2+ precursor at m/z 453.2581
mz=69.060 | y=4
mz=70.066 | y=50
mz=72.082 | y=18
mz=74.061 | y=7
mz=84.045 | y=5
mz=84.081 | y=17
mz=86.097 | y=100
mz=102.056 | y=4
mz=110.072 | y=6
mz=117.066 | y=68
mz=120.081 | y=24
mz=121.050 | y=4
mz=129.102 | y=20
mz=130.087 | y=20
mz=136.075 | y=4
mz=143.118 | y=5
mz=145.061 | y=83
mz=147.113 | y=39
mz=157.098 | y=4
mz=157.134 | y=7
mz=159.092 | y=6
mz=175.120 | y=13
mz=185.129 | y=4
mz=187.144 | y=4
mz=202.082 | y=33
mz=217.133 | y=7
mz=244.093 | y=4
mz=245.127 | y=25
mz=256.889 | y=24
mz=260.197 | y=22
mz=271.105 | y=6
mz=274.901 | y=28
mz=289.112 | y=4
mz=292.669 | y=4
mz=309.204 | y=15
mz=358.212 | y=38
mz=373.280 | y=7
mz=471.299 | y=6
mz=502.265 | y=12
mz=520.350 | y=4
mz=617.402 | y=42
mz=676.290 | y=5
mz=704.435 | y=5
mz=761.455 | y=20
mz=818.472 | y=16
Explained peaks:
- 70.066: immonium P
- 84.081: immonium K-NH3
- 86.097: immonium L/I
- 117.066: a2
- 120.081: immonium F
- 129.102: y1-H2O
- 130.087: y1-NH3
- 145.061: b2
- 147.113: y1
- 202.082: b3
- 217.133: internal PF-CO
- 245.127: internal PF
- 260.197: y2
- 271.105: b4-H2O
- 289.112: b4
- 309.204: y5++
- 358.212: internal PFL
- 373.280: y3
- 471.299: internal PFLL
- 520.350: y4
- 617.402: y5
- 704.435: y6
- 761.455: y7
- 818.472: y8
ID: SGGSPFLLK
Probability: 99%
Runners-up: none in contention
Chemical formula: C42H68N10O12
Calculated mass: 904.5018 Da
Mass error: -0.2 ppm
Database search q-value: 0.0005
Residues whose order the peaks leave open: none

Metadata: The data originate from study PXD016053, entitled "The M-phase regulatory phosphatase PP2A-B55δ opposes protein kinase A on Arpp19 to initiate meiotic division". Sample from Xenopus laevis. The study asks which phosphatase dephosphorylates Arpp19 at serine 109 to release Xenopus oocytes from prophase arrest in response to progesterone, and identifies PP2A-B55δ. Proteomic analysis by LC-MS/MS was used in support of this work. The protease here was trypsin. The peptides were measured on Q Exactive Plus.